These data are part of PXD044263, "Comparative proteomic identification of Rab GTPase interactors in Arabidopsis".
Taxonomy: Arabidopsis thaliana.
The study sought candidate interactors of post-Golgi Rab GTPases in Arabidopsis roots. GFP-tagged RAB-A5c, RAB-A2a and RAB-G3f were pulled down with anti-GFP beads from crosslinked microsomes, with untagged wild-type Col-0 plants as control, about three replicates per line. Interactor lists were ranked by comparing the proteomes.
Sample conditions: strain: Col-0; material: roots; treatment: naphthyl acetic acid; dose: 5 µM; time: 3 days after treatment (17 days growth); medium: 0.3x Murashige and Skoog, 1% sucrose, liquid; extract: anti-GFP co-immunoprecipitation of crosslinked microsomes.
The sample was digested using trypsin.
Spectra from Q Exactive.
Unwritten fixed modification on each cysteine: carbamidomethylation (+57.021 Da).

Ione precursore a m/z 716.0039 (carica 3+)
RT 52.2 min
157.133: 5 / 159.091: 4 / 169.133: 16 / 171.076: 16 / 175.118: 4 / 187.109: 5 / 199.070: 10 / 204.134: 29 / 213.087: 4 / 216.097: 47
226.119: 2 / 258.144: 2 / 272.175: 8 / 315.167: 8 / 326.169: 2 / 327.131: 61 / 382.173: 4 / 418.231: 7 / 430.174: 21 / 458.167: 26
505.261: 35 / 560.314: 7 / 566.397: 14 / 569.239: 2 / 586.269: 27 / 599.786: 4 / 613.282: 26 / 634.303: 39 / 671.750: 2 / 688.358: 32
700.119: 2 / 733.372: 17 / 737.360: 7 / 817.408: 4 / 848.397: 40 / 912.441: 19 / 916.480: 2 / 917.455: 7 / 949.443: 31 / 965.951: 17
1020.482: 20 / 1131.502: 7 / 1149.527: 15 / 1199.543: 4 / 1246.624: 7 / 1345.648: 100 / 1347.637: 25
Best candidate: TNPDNMKPVEATDVESAAEK (0.99)
Modifications: none; Formula: C88H144N24O36S; Precursor mass error: +0.1 ppm; Intensity explained: 66%; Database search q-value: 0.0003; Residues whose order the peaks leave open: T1-N2, P3-K7, P8-V9, A17-K20
Fragment matches: 199.070 [b2-NH3] | 213.087 [PD internal] | 216.097 [b2] | 258.144 [y2-H2O] | 326.169 [PVE internal] | 327.131 [NPD internal] | 418.231 [y4] | 458.167 [PDNM internal] | 505.261 [y5] | 586.269 [PDNMK internal] | 613.282 [PVEATD internal] | 634.303 [y6] | 733.372 [y7] | 848.397 [y8] | 949.443 [y9] | 965.951 [y18^2] | 1020.482 [y10] | 1149.527 [y11] | 1345.648 [y13]